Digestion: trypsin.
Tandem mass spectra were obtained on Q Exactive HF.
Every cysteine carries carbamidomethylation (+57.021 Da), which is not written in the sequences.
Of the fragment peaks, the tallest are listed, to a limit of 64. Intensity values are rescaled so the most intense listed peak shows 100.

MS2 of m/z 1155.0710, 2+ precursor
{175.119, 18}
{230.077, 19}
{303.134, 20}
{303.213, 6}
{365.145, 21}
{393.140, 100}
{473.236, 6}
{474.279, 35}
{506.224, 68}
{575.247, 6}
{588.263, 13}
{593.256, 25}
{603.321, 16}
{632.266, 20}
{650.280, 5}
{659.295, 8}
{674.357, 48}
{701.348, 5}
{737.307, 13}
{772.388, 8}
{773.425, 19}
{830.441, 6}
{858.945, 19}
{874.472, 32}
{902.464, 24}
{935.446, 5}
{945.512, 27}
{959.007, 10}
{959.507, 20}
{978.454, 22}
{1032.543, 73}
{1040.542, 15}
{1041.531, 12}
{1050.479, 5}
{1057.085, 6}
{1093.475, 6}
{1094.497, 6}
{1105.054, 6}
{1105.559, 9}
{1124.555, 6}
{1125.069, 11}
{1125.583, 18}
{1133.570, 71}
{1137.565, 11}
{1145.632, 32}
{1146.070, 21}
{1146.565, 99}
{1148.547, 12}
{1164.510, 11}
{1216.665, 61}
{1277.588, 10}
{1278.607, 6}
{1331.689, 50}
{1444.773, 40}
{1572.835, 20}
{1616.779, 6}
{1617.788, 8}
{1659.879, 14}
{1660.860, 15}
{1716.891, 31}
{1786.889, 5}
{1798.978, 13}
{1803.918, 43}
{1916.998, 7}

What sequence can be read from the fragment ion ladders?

The precursor at m/z 1155.0710 with charge 2+ has a neutral mass of 2308.127 Da.

For the y series, read from the C-terminus and start from water plus a proton (19.018):
y1 175.119: +156.101 = R
y2 303.213: +128.094 = K
y4 474.279: +171.066 = a gap that could be G + N
y5 603.321: +129.042 = E
y6 674.357: +71.036 = A
y7 773.425: +99.068 = V
y8 874.472: +101.047 = T
y9 945.512: +71.040 = A
y10 1032.543: +87.031 = S
y11 1145.632: +113.089 = L/I
y12 1216.665: +71.033 = A
y13 1331.689: +115.024 = D
y14 1444.773: +113.084 = L/I
y15 1572.835: +128.062 = Q
y16 1659.879: +87.044 = S
y17 1716.891: +57.012 = G
y18 1803.918: +87.027 = S
y19 1916.998: +113.080 = L/I
Subtract the last y ion from the whole peptide (MH+): 392.14 = an open gap

The b series goes from the N-terminus, and its starting value is a proton (1.007):
b2 230.077: +229.070 = a gap that could be D + N
b3 393.140: +163.063 = Y
b4 506.224: +113.084 = L/I
b5 593.256: +87.032 = S
b6 650.280: +57.024 = G
b7 737.307: +87.027 = S
b9 978.454: +241.147 = a gap that could be L/I + Q
b10 1093.475: +115.021 = D
b11 1164.510: +71.035 = A
b12 1277.588: +113.078 = L/I

Combined: [229.070 Da]YLSGSQLDALSATVAE[171.066 Da]KR. These steps give only the mass of each gap. Read L as L or I.

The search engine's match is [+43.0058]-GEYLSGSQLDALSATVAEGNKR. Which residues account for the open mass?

Gap 229.070 -> [+43.0058]-GE (229.070)
Gap 171.066 -> GN (171.064)
Whole peptide: calculated 2308.130 Da, measured 2308.127.

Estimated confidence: very likely
Interpreted peaks:
175.119 y1
230.077 b2
303.213 y2
365.145 a3
393.140 b3
474.279 y4
506.224 b4
575.247 b5-H2O
593.256 b5
603.321 y5
632.266 b6-H2O
650.280 b6
674.357 y6
737.307 b7
773.425 y7
830.441 y16^2+
858.945 y17^2+
874.472 y8
902.464 y18^2+
945.512 y9
959.007 y19^2+
959.507 y19^2+ iso1
978.454 b9
1032.543 y10
1040.542 y20^2+
1093.475 b10
1105.054 y21^2+
1105.559 y21^2+ iso1
1145.632 y11
1146.070 prec-H2O^2+
1146.565 prec-NH3^2+
1164.510 b11
1216.665 y12
1277.588 b12
1331.689 y13
1444.773 y14
1572.835 y15
1617.788 b16-H2O
1659.879 y16
1716.891 y17
1786.889 y18-NH3
1803.918 y18
1916.998 y19